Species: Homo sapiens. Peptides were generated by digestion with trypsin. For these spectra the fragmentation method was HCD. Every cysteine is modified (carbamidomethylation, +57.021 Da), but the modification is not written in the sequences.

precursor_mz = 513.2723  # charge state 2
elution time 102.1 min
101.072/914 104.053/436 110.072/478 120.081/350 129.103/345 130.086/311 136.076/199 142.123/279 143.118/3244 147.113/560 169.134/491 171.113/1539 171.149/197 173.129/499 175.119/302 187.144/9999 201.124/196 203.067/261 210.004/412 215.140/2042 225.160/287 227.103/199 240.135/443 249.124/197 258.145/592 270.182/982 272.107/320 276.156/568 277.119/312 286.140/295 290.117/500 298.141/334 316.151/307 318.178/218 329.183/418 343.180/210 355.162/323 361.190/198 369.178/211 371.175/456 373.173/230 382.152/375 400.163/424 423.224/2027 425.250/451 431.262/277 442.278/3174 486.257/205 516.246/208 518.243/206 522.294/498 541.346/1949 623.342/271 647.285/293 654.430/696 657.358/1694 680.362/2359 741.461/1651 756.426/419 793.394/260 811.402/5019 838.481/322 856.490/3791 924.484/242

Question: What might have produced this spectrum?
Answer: TLMGTVFEK, high

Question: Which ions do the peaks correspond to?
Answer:
imm(M) 104.053
imm(F) 120.081
y1-H2O 129.103
y1-NH3 130.086
y1 147.113
internal TV-CO 173.129
a2 187.144
internal TV 201.124
b2 215.140
internal FE-CO 249.124
y2-H2O 258.145
internal MGT-H2O 272.107
y2 276.156
internal FE 277.119
internal MGT 290.117
y3 423.224
y4 522.294
y5 623.342
y6 680.362
y7-H2O 793.394
y7 811.402
y8 924.484

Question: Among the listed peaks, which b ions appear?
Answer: b2.

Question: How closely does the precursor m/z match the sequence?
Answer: Theoretical m/z 513.2704; mass error +3.6 ppm.

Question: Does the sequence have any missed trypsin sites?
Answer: There are none.

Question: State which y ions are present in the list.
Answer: y1, y2, y3, y4, y5, y6, y7 and y8.